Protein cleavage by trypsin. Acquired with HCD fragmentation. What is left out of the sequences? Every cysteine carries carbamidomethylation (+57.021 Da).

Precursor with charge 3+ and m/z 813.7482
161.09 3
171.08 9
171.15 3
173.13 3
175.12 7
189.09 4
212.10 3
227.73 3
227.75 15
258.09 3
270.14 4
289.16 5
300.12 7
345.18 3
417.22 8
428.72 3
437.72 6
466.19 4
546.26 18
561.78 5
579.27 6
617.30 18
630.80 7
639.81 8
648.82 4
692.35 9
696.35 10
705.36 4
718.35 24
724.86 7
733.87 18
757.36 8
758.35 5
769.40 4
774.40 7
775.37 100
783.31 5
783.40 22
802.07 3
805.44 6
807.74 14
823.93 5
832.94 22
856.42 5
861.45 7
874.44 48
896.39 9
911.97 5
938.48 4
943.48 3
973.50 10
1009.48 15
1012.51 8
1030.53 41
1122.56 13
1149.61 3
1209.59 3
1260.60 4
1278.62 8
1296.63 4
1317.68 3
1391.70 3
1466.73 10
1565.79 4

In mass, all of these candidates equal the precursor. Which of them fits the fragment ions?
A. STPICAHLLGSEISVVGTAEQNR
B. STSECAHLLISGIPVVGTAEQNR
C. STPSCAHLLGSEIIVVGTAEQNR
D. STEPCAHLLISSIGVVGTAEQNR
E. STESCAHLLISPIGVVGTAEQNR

STEPCAHLLISSIGVVGTAEQNR, option D. Matched ions (b and y): 18 for A, 18 for B, 18 for C, 29 for D and 22 for E.

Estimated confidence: 0.99
Labelled peaks: 161.09: a2, 171.08: b2-H2O, 175.12: y1, 189.09: b2, 258.09: PC internal, 289.16: y2, 300.12: b3-H2O, 345.18: SSIG internal, 417.22: y3, 428.72: y8-H2O^2+, 437.72: y8^2+, 466.19: PCAH internal, 546.26: y4, 561.78: b10^2+, 579.27: PCAHL internal, 617.30: y5, 639.81: b12-H2O^2+, 648.82: b12^2+, 692.35: PCAHLL internal, 696.35: b13-H2O^2+, 705.36: b13^2+, 718.35: y6, 724.86: b14-H2O^2+, 733.87: b14^2+, 757.36: y7-H2O, 758.35: y7-NH3, 774.40: b15-H2O^2+, 775.37: y7, 783.31: b7, 783.40: b15^2+, 807.74: parent-H2O^3+, 823.93: b16-H2O^2+, 832.94: b16^2+, 856.42: y8-H2O, 861.45: b17^2+, 874.44: y8, 896.39: b8, 911.97: b18^2+, 938.48: b19-H2O^2+, 973.50: y9, 1009.48: b9, 1012.51: y10-H2O, 1030.53: y10, 1122.56: b10, 1209.59: b11, 1278.62: b12-H2O, 1296.63: b12, 1317.68: y13, 1391.70: b13-H2O, 1466.73: b14, 1565.79: b15